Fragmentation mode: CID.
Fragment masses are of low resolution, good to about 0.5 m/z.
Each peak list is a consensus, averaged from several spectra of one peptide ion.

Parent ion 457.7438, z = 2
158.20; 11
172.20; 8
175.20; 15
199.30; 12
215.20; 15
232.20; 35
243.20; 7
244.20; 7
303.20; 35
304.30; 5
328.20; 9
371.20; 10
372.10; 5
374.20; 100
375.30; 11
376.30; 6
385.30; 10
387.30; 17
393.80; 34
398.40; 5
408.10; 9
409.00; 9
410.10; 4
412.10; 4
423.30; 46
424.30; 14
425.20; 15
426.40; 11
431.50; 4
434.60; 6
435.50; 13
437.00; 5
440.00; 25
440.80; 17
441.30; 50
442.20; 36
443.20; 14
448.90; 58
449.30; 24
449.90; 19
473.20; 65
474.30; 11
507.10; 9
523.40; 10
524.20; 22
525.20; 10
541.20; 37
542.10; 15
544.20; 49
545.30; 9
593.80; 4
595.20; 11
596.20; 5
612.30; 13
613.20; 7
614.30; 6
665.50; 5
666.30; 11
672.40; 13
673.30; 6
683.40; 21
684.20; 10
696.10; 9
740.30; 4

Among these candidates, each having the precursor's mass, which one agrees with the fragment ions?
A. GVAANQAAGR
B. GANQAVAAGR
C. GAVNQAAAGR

Choose B, GANQAVAAGR. Number of matched b and y ions: 8 for A, 15 for B and 9 for C.

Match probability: 99%
Fragment assignments: 175.20 is y1 | 215.20 is a3 or y2-NH3 | 232.20 is y2 | 243.20 is b3 | 303.20 is y3 | 371.20 is b4 | 374.20 is y4 | 375.30 is y4 M+1 | 393.80 is y8²⁺ | 425.20 is b5-NH3 | 448.90 is precursor-H2O²⁺ | 473.20 is y5 | 474.30 is y5 M+1 | 524.20 is b6-NH3 | 525.20 is b6-NH3 M+1 | 541.20 is b6 | 542.10 is b6 M+1 | 544.20 is y6 | 545.30 is y6 M+1 | 595.20 is b7-NH3 | 596.20 is b7-NH3 M+1 | 612.30 is b7 | 665.50 is b8-H2O | 666.30 is b8-NH3 | 672.40 is y7 | 673.30 is y7 M+1 | 683.40 is b8 | 740.30 is b9